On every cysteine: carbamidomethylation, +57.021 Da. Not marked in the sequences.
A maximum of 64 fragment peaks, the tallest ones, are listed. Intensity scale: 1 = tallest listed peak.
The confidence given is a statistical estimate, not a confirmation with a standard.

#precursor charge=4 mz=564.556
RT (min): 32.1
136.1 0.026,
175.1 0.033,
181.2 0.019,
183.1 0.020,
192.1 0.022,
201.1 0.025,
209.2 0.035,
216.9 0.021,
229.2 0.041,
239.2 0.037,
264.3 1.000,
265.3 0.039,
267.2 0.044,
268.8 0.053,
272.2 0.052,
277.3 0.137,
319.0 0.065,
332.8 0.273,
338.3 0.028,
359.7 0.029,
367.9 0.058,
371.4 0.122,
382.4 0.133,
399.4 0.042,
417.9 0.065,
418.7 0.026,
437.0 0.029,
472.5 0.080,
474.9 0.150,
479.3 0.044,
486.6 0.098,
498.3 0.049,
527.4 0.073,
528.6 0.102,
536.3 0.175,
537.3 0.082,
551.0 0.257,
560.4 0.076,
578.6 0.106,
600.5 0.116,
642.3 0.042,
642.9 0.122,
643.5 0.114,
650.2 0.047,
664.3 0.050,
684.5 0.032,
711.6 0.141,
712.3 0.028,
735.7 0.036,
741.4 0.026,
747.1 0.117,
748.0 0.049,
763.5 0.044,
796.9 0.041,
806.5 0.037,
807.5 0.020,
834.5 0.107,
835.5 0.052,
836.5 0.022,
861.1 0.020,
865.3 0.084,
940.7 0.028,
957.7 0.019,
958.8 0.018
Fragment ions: {"y4++": 264.3, "b5++": 332.8, "b9++": 551.0, "b4": 536.3, "y12+++": 474.9, "y12++": 711.6, "b6++": 382.4, "a3 or y6++": 371.4, "y11++": 642.9, "y13++": 747.1, "b10++": 600.5, "b7": 834.5, "y10++": 578.6, "y9++": 528.6, "b8++": 486.6, "b15++": 865.3, "b4 isotope": 537.3, "y4": 527.4, "b7 isotope": 835.5, "y2": 272.2, "b5": 664.3, "b6": 763.5, "b3": 399.4, "y5": 642.3, "y1": 175.1, "y6": 741.4, "y8": 957.7}
Peptide: RIEHQVAHEVVSEVDVRPR (secure, 99%)
Elemental formula: C96H159N33O30 | Monoisotopic mass: 2254.1931 Da | Bonds covered: 14 of 18 | Organism: Mycolicibacterium smegmatis

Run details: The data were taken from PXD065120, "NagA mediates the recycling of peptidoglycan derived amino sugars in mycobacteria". The biological material was derived from Mycolicibacterium smegmatis. Sample details: material: whole cells; medium: Middlebrook 7H9; time: mid-exponential phase (OD600 0.8); genotype: wild type. The digesting enzyme was trypsin. Spectra were acquired on Orbitrap Fusion. The fragment scans are low resolution (about ±0.5 m/z).